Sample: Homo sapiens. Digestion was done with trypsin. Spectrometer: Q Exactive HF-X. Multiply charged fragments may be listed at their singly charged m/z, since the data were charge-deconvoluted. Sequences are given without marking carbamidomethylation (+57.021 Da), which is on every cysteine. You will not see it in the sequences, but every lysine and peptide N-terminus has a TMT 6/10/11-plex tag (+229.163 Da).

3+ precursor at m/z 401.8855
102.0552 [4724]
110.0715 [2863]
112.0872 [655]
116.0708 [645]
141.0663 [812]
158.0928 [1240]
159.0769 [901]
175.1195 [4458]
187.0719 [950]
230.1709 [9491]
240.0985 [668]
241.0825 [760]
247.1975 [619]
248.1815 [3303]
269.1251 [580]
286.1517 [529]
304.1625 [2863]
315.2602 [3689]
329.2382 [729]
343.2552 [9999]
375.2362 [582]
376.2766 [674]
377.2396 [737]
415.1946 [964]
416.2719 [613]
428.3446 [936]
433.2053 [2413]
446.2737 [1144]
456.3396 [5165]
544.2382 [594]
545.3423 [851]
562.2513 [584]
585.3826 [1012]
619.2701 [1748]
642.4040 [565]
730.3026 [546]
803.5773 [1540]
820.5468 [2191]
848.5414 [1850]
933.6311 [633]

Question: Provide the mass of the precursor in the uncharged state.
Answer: By the relation M = (m/z − 1.00728) × 3, M is 1202.635 Da.

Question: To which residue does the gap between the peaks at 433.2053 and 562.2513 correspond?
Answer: Gap: 129.0460 | Match: glutamate (E) | Residue mass: 129.0426

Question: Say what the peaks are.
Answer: b1 343.2552, cleaved tag 230.1709, b2 456.3396, immonium E 102.0552, y1 175.1195, a1 315.2602, y2 304.1625, y3 433.2053, y5 619.2701, y1-NH3 158.0928, b3 585.3826, y3-H2O 415.1946, internal EG 187.0719, a2 428.3446, internal EG-CO 159.0769, immonium R-NH3 112.0872, y4-H2O 544.2382, y4 562.2513, b4 642.4040, y6-H2O 730.3026, y2-H2O 286.1517

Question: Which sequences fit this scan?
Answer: LLEGEEER
Certainty: 99%

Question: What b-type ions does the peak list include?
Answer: b1, b2, b3 and b4.

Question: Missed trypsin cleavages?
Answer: None were missed.

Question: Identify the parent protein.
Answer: Lamin-B1 (LMNB1, P20700), residues 380 to 387 (other genes whose proteins hold it: 2).